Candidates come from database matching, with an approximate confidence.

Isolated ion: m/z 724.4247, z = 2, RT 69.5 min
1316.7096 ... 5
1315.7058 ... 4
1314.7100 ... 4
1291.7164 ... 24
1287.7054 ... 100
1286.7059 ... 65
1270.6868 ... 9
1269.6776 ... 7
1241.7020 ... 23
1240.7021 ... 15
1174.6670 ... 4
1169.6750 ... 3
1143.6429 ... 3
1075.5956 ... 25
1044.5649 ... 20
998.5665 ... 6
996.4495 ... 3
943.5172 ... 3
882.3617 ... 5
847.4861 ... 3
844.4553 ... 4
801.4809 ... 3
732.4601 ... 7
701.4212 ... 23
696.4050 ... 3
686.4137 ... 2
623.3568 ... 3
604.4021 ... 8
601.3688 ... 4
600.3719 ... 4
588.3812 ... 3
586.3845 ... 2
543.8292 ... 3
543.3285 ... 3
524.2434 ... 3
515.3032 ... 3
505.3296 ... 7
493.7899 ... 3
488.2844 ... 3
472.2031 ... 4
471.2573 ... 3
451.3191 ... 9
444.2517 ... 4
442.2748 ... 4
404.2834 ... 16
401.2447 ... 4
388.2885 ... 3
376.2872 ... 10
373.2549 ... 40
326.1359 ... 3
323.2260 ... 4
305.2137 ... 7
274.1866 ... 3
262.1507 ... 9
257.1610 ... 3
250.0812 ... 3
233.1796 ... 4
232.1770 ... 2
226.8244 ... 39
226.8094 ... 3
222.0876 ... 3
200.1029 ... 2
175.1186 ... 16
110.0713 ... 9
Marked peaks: y1 (175.1186), y2 (274.1866), y3 (373.2549), y4 (488.2844), y5 (601.3688), y7 (844.4553), y8 (943.5172), y9 (1044.5649), b1 (404.2834), b2 (505.3296), b3 (604.4021), b4 (732.4601), b5 (847.4861), b7 (1075.5956), b8 (1174.6670), y2-NH3 (257.1610), y4-NH3 (471.2573), b3-H2O (586.3845), a1 (376.2872), internal QS[Formyl]LD (472.2031), cleaved tag (305.2137)
ID: [TMTpro]-VTVQS[Formyl]LDVVR
Probability correct: 90%
Also possible: none in contention
Modifications: a TMTpro tag on the N-terminus and formylation on S5
Calculated mass: 1446.8367 Da
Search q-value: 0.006
Precursor neutral mass: 1446.835 Da
Order taken from the database: none

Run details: The proteins underwent trypsin digestion. Tandem mass spectra were obtained on Orbitrap Fusion Lumos.